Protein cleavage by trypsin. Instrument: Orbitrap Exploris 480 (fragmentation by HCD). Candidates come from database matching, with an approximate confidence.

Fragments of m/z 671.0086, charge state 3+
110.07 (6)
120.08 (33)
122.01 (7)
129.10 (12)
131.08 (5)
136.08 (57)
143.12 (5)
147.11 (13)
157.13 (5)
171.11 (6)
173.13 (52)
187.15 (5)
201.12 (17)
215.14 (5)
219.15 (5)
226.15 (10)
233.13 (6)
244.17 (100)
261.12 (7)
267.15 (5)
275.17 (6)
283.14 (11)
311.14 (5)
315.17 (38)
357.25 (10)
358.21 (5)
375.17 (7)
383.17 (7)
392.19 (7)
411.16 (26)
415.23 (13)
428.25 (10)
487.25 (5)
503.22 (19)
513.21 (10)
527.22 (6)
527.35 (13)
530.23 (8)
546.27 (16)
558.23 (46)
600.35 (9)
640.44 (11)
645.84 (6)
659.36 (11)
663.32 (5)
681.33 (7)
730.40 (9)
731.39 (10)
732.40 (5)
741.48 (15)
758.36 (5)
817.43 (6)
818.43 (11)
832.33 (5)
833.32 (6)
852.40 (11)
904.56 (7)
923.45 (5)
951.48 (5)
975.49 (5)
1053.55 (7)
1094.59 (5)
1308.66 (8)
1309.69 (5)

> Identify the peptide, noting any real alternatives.
SLPYNQPGTC[Methylthio]YTLVALPK
Estimated probability: 0.99

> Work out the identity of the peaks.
[(129.10, "y1-H2O"), (136.08, "immonium Y"), (147.11, "y1"), (173.13, "a2"), (201.12, "b2"), (226.15, "y2-H2O"), (244.17, "y2"), (357.25, "y3"), (375.17, "PYN internal"), (503.22, "PYNQ internal"), (527.35, "y5"), (640.44, "y6"), (645.84, "y12-H2O 2+"), (741.48, "y7"), (1053.55, "y9"), (1308.66, "y12")]

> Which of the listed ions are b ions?
b2.

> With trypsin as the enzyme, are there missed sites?
No, none.

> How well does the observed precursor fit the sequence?
Error in ppm: +4.2 (calculated m/z 671.0058).